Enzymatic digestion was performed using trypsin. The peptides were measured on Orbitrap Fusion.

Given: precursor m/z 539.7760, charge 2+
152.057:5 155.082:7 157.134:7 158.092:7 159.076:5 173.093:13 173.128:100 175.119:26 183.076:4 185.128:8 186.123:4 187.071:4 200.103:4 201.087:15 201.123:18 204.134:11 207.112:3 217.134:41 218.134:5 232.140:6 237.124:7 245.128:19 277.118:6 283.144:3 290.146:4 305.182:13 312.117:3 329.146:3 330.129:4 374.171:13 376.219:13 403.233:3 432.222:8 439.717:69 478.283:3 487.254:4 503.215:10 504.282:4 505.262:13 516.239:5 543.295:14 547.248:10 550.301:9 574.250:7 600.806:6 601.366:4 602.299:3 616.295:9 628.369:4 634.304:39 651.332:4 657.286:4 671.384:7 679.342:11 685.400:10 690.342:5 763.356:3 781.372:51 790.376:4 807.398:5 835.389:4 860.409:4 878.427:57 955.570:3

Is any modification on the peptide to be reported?
No, none to report.

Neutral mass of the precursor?
1077.537 Da, where the mass equals 2 times (m/z − 1.00728).

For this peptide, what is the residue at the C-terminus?
The residue is lysine (K).

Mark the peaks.
204.134 [y2], 305.182 [y3], 376.219 [y4], 505.262 [y5], 634.304 [y6], 781.372 [y7], 878.427 [y8], 439.717 [y8^2+], 201.123 [b2], 186.123 [y2-H2O], 487.254 [y5-H2O], 616.295 [y6-H2O], 763.356 [y7-H2O], 860.409 [y8-H2O], 173.128 [a2], 155.082 [internal-AT-H2O], 159.076 [internal-TG], 173.093 [internal-AT], 183.076 [internal-EA-H2O], 201.087 [internal-EA], 217.134 [internal-PF-CO], 245.128 [internal-PF], 277.118 [internal-FE], 312.117 [internal-EEA-H2O], 330.129 [internal-EEA], 374.171 [internal-PFE], 503.215 [internal-PFEE], 574.250 [internal-PFEEA]

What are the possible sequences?
TVPFEEATGK
Confidence: high

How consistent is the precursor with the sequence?
The error is +3.0 ppm relative to the theoretical m/z of 539.7744.

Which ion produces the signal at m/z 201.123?
At m/z 201.123 the ion is b2, which denotes the first 2 residues (TV), charge 1+.

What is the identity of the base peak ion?
m/z 173.128 is a2: the first 2 residues (TV), charge 1+, minus CO.